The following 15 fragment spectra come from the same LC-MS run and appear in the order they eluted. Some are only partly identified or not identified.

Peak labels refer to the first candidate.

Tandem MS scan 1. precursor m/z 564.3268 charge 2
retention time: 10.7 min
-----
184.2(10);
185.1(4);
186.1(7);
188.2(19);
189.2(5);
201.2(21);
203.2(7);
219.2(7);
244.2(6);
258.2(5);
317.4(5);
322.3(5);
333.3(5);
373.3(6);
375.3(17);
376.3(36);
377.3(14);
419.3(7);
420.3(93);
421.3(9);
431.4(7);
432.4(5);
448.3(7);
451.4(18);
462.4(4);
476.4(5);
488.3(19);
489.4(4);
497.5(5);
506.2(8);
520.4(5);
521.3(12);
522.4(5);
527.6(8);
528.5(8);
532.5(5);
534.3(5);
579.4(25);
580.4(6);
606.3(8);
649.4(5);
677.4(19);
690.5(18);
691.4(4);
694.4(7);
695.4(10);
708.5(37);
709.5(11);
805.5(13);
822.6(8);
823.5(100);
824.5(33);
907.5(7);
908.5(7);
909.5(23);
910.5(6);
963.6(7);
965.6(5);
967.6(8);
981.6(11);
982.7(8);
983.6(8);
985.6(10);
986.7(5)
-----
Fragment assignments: no assignments
Top hit: no reliable match
Observed mass: 1126.639 Da

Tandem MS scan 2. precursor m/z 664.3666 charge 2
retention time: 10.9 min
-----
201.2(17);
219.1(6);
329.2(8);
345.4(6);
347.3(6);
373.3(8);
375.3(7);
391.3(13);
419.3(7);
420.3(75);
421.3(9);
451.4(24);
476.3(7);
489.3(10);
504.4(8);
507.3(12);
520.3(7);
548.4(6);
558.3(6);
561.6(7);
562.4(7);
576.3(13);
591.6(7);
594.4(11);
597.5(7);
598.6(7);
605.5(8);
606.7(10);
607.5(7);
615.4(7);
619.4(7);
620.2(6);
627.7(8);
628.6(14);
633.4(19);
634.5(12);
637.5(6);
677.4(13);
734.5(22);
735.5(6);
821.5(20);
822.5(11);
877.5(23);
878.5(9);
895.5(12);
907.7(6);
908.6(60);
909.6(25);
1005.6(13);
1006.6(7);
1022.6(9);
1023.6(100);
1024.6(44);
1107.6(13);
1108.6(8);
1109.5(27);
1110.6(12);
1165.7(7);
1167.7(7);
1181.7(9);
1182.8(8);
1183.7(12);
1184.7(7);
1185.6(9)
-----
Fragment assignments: 420.3 b1, 908.6 y6, 909.6 y6 isotope, 451.4 y1, 877.5 b6, 734.5 y4, 821.5 y5, 633.4 b4-H2O, 677.4 y3, 576.3 b3-H2O, 507.3 b2, 594.4 b3, 822.5 y5 isotope, 489.3 b2-H2O, 878.5 b6 isotope, 421.3 b1 isotope, 562.4 y2-H2O, 735.5 y4 isotope
Top hit: [iTRAQ8plex]-DSSGPEK[iTRAQ8plex]
Estimated probability: 80%
Observed mass: 1326.719 Da

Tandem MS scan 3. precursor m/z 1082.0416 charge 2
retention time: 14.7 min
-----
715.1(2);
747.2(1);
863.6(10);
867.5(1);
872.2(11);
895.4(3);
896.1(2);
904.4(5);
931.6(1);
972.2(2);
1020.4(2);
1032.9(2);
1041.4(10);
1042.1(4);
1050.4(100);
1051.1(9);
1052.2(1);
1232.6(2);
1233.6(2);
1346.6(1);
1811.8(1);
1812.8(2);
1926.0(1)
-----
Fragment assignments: 904.4 y12 2+, 1232.6 b8, 1233.6 b8 isotope, 1346.6 b9
Top hit: [Acetyl]-AQDQGEK[iTRAQ8plex]ENPM[Oxidation]RELR
Estimated probability: 90%
Precursor mass error: -0.3 ppm
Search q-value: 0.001
Observed mass: 2162.069 Da
Stretches of unproven order: A1-D3, Q4-E8, P10-R15

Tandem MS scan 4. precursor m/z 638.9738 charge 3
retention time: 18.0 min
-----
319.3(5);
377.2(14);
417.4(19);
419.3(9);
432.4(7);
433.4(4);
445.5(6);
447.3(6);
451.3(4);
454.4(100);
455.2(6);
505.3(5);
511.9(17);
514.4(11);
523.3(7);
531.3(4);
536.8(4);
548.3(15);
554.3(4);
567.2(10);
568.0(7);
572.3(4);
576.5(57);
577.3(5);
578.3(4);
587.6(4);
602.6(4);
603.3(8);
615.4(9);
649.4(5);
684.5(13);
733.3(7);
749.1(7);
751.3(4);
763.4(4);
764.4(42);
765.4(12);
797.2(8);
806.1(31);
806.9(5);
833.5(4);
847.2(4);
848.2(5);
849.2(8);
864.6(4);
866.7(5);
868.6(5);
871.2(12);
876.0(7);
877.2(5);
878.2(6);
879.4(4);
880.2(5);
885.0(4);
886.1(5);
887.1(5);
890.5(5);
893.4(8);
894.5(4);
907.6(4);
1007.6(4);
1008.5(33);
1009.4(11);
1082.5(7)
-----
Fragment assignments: no assignments
Top hit: not identified
Observed mass: 1913.900 Da

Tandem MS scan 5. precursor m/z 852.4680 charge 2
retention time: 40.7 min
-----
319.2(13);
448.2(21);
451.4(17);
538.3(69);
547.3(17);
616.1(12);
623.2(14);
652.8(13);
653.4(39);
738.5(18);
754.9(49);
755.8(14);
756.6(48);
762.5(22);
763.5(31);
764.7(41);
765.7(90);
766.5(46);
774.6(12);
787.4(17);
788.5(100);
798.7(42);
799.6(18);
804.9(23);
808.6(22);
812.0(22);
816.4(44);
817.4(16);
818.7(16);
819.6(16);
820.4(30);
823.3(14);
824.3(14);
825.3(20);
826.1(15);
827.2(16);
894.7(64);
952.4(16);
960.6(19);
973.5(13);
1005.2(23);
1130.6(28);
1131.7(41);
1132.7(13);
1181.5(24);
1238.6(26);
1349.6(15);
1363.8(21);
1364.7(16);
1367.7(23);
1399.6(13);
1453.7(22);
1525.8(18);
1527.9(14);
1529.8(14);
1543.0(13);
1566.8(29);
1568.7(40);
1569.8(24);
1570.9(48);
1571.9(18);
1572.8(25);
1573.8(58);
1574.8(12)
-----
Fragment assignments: no assignments
Top hit: no confident match
Observed mass: 1702.921 Da

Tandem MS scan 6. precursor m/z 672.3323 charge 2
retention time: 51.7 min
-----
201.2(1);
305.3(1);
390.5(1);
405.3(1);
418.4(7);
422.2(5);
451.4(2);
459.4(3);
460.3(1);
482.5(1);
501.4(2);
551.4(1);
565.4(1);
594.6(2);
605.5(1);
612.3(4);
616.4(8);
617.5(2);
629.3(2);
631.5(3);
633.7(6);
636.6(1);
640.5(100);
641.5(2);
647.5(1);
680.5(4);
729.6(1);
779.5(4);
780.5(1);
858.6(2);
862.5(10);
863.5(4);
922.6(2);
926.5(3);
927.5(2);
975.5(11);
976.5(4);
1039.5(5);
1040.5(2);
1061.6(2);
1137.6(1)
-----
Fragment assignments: 418.4 b1, 422.2 y3, 680.5 b3, 779.5 y6, 926.5 y7, 927.5 y7 isotope, 780.5 y6 isotope
Top hit: [iTRAQ8plex]-LM[Oxidation]DLEC[Carbamidomethyl]SR
Estimated probability: 65%
Observed mass: 1342.650 Da

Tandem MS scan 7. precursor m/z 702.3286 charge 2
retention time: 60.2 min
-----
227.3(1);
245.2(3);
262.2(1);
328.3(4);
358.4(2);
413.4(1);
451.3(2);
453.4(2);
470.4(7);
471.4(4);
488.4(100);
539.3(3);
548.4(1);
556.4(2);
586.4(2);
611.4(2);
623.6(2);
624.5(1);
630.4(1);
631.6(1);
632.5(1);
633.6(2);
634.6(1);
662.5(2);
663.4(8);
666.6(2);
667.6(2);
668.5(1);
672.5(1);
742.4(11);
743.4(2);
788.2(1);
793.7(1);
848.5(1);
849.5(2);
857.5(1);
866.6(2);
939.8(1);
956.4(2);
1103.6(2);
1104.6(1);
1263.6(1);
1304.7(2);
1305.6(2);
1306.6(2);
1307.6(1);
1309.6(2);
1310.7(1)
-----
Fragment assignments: no assignments
Top hit: none found
Observed mass: 1402.643 Da

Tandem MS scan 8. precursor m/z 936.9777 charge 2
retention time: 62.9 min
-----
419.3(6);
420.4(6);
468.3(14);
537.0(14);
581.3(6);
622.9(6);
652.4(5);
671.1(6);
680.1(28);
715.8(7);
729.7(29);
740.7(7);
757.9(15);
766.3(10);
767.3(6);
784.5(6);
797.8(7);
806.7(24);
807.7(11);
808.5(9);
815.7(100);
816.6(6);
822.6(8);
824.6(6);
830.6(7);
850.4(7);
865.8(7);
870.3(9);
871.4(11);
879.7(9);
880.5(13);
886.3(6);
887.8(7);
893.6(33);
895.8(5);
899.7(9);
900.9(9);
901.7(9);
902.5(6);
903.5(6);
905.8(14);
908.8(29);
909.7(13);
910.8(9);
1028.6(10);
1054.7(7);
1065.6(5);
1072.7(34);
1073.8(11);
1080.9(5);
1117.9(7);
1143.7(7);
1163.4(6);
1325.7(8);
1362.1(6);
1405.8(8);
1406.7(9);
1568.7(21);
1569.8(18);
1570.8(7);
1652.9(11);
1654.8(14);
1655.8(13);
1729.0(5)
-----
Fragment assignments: no assignments
Top hit: not identified
Observed mass: 1871.941 Da

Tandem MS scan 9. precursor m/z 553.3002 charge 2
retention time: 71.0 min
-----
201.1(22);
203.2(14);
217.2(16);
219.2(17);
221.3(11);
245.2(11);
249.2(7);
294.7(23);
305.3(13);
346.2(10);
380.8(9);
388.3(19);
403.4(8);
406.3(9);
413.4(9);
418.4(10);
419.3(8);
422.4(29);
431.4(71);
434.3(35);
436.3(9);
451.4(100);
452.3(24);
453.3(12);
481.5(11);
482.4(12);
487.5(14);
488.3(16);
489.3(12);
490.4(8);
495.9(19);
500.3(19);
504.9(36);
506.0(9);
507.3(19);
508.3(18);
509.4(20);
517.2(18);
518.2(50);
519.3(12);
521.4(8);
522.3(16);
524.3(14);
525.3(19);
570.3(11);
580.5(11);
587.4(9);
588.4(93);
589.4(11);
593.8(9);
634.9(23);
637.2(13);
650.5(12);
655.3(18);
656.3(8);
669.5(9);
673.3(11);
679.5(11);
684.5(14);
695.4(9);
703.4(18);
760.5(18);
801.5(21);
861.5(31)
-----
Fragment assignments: no assignments
Top hit: unassigned
Observed mass: 1104.586 Da

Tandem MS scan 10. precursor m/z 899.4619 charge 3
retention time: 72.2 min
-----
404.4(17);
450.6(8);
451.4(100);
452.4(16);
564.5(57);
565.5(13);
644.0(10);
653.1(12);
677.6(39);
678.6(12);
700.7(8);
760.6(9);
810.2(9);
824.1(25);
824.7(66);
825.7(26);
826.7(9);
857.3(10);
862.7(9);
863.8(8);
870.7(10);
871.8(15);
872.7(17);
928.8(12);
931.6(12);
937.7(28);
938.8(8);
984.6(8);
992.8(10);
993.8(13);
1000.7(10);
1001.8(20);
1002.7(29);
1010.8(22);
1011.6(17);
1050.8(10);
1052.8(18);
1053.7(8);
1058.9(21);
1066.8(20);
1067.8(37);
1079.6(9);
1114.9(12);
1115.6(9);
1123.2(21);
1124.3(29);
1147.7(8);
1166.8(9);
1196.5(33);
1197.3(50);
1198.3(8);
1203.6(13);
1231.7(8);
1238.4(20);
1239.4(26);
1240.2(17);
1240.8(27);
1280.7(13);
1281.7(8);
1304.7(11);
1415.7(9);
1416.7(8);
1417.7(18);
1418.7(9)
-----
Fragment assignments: 451.4 y1, 824.7 y4, 677.6 y3, 1010.8 y6 or b14 2+, 1001.8 b14-H2O 2+, 1066.8 a6, 452.4 y1 isotope, 678.6 y3 isotope, 1114.9 b16-H2O 2+, 870.7 b12-H2O 2+
Top hit: [iTRAQ8plex]-HYGYLRFDAC[Carbamidomethyl]VADFPEK[iTRAQ8plex]
Estimated probability: 65%
Observed mass: 2695.364 Da

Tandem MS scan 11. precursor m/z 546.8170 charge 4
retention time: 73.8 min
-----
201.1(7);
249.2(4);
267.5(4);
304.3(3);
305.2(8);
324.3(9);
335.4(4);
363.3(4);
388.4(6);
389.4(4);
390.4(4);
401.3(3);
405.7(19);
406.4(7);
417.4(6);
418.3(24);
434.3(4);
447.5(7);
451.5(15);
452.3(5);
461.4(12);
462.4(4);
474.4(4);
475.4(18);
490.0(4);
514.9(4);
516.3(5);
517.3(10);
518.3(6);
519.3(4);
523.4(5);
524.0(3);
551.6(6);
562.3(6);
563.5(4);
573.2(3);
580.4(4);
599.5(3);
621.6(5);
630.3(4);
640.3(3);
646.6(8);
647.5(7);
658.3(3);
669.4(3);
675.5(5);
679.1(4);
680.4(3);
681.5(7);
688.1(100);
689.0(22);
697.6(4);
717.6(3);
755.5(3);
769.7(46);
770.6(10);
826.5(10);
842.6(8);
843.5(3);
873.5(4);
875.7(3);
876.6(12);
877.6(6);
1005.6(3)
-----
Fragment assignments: no assignments
Top hit: none found
Observed mass: 2183.239 Da

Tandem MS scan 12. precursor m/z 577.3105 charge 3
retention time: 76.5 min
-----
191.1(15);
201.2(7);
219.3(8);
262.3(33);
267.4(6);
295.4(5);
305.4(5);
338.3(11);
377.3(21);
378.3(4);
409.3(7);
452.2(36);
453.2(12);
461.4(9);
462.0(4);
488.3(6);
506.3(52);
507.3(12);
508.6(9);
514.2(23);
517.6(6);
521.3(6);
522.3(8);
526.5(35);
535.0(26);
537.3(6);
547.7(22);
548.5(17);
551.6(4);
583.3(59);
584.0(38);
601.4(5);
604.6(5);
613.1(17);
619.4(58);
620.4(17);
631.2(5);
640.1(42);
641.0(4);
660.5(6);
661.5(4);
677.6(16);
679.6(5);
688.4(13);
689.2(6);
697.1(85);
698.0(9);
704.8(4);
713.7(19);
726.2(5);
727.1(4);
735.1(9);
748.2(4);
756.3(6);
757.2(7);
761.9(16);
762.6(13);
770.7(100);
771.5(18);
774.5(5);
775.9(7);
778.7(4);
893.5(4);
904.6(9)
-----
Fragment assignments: no assignments
Top hit: no reliable match
Observed mass: 1728.910 Da

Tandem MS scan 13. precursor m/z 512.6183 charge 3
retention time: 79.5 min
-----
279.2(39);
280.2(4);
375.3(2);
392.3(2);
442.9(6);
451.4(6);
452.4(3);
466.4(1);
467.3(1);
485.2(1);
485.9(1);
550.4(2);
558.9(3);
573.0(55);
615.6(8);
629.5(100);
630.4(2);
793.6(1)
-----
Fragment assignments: no assignments
Top hit: none found
Observed mass: 1534.833 Da

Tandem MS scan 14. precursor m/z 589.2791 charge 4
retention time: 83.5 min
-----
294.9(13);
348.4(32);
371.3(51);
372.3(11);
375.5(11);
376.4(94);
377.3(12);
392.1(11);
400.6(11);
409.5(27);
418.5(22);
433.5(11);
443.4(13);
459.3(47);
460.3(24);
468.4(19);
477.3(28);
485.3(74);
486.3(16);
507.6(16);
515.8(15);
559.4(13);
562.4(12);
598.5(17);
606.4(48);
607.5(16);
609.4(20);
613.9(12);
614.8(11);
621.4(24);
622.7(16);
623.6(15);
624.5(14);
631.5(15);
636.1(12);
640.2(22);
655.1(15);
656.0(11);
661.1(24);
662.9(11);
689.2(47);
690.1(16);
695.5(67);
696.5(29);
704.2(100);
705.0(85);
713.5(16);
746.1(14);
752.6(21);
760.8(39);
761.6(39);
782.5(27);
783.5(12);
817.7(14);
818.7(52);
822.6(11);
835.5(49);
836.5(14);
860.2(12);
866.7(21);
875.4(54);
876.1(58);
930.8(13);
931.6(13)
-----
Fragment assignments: no assignments
Top hit: no reliable match
Observed mass: 2353.087 Da

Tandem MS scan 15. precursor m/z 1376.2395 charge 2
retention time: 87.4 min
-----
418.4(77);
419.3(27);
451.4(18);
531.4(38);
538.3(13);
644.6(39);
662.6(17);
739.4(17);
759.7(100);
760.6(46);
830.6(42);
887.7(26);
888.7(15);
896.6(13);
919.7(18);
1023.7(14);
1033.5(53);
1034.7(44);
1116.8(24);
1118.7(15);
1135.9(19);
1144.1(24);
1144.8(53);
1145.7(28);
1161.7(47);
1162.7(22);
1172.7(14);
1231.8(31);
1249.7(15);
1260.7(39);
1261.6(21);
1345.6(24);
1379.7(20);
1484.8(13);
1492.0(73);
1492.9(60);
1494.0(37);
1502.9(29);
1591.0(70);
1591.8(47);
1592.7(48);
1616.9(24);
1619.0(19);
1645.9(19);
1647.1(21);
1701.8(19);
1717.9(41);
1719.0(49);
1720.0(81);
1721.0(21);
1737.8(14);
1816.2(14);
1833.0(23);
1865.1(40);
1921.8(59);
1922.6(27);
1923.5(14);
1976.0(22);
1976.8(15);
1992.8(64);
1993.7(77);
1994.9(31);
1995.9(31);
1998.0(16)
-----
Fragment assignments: no assignments
Top hit: unassigned
Observed mass: 2750.464 Da

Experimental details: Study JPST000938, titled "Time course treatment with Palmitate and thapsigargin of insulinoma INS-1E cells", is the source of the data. Organism of origin: Rattus rattus. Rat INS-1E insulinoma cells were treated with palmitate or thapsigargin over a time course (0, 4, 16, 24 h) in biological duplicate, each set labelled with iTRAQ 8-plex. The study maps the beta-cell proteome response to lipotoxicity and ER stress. Proteins digested, iTRAQ 8-plex labelled, pooled, fractionated by liquid chromatography (fractions each run separately), analysed by LC-MS/MS on LTQ Orbitrap Velos. Experimental condition: material: INS-1E insulinoma cells; strain: INS-1E. enzyme=trypsin. Mass spectrometer LTQ Orbitrap Velos, fragmentation CID. Fragment masses are of low resolution, good to about 0.5 m/z.